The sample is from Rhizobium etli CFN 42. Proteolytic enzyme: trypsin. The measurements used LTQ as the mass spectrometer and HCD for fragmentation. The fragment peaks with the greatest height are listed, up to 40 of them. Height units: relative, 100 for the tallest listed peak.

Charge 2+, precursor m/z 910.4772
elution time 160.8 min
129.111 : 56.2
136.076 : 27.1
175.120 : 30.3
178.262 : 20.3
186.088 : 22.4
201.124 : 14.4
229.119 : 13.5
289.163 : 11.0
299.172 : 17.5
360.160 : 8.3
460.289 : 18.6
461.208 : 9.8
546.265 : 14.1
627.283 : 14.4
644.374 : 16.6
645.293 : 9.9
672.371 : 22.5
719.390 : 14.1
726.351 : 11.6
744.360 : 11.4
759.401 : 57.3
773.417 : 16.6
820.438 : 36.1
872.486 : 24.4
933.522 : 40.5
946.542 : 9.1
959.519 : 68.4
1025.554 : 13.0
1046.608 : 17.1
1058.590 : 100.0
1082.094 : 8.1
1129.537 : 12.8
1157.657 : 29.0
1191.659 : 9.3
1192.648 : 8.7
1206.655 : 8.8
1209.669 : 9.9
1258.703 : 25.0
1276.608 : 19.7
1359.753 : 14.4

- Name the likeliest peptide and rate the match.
  1. DIMTTTVVSISPDVSVR (confident)

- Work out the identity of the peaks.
  y1 +R 175.120; y4 +VSV 460.289; y6 +PD 672.371; y7 +S 759.401; y8 +I 872.486; y9 +S 959.519; y10 +V 1058.590; y11 +V 1157.657; y12 +T 1258.703; y13 +T 1359.753; b2 +DI 229.119; b3 +M 360.160; b4 +T 461.208; b6-18 645.293; b7-18 744.360; a2 201.124

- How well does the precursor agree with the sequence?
  We calculate m/z 910.4771, so the error is +0.1 ppm.

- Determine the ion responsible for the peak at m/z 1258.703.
  The identity of the m/z 1258.703 peak is y12: the last 12 residues (TVVSISPDVSVR), charge 1+.

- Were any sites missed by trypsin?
  There are none.